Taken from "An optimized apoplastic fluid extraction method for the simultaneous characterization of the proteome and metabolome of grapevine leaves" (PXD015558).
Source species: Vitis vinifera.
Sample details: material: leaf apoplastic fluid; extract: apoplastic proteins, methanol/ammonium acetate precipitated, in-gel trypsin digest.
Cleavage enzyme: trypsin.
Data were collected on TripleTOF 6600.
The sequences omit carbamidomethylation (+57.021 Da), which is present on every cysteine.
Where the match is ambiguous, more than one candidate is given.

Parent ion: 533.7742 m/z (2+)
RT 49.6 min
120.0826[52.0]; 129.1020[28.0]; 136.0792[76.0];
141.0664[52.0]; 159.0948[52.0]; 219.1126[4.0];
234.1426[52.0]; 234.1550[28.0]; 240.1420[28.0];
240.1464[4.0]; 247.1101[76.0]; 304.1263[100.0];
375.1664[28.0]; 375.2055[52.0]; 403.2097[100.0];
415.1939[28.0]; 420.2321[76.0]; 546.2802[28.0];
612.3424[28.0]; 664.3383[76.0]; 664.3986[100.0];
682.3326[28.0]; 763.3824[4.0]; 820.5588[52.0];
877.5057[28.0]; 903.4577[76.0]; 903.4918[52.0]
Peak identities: 234.1426 y(2) | 420.2321 y(3) | 664.3383 y(5) | 247.1101 b(2) | 304.1263 b(3) | 403.2097 b(4) | 129.1020 y(1)-H2O | 219.1126 a(2) | 375.2055 a(4)
Rank 1: [Delta:H(2)C(2)]-YGGVMLWSK - likely
Neutral mass: 1065.534 Da